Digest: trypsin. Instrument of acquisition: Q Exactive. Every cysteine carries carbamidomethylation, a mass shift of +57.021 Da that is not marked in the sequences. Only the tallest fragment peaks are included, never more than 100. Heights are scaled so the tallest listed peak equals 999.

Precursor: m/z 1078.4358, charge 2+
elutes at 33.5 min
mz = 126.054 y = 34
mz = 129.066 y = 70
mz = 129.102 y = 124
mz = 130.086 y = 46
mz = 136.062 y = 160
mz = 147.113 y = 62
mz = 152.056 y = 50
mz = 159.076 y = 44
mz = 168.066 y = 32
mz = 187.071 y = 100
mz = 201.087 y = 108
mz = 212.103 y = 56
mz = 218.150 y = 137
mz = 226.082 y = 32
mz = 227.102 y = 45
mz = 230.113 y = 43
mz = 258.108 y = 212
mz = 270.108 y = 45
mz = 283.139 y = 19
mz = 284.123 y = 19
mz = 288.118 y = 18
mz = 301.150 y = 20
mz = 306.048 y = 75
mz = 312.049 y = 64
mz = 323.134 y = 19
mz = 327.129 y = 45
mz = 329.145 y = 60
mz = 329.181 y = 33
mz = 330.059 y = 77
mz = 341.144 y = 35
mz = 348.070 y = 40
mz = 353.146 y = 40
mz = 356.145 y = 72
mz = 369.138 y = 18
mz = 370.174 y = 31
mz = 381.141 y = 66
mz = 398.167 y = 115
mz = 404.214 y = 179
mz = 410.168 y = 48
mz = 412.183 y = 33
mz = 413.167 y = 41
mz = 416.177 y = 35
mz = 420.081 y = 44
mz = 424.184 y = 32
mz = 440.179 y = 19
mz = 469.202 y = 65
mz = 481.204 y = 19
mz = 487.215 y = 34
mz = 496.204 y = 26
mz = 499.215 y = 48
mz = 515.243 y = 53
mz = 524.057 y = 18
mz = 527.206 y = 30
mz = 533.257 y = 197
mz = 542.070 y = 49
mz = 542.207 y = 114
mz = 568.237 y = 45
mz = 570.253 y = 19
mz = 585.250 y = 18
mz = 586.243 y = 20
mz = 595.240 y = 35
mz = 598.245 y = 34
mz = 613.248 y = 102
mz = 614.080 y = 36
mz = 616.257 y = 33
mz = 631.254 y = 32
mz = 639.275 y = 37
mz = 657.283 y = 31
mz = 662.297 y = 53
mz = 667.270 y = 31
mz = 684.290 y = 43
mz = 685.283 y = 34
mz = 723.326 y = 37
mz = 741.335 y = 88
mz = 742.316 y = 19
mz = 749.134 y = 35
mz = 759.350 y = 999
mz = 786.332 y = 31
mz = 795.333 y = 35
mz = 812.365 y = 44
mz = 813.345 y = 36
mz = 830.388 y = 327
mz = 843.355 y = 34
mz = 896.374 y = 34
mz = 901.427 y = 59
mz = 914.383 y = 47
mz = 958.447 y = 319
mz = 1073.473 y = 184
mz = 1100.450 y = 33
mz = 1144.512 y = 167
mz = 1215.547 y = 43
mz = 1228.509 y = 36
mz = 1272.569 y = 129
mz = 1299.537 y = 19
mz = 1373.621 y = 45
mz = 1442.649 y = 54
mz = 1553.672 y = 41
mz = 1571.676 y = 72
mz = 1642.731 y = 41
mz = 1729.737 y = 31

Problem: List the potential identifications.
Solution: AGEASAES(+79.97)TGAADGAAPEEGEAK, 98%

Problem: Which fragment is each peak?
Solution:
ion	m/z
b2	129.066
y1-H2O	129.102
y1-NH3	130.086
y1	147.113
internal AS	159.076
internal GE	187.071
internal EA	201.087
y2	218.150
internal PE	227.102
a3	230.113
b3	258.108
internal EAS-H2O	270.108
internal EAS	288.118
a4	301.150
b4	329.145
y3-H2O	329.181
internal PEE	356.145
b5-H2O	398.167
y4	404.214
internal PEEG	413.167
b5	416.177
b6-H2O	469.202
b6	487.215
y5-H2O	515.243
y5	533.257
internal PEEGE	542.207
b7-H2O	598.245
internal PEEGEA	613.248
b7	616.257
y6	662.297
b8-H3PO4	685.283
y7-H2O	741.335
y7	759.350
b9-H3PO4	786.332
y8	830.388
y9	901.427
y10	958.447
y11	1073.473
b13-H3PO4	1100.450
y12	1144.512
y13	1215.547
b15-H3PO4	1228.509
y14	1272.569
b16-H3PO4	1299.537
y15	1373.621
y16-H3PO4	1442.649
y17-H3PO4	1571.676
y18-H3PO4	1642.731
y19-H3PO4	1729.737

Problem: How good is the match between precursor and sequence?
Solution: Theoretical m/z 1078.4368; mass error -0.9 ppm.

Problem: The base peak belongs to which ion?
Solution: At m/z 759.350 the ion is y7, which denotes the last 7 residues (PEEGEAK), charge 1+.

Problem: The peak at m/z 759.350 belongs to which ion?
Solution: mz=759.350; ion=y7; description=the last 7 residues (PEEGEAK), charge 1+

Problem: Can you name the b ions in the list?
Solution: b2, b3, b4, b5, b6 and b7.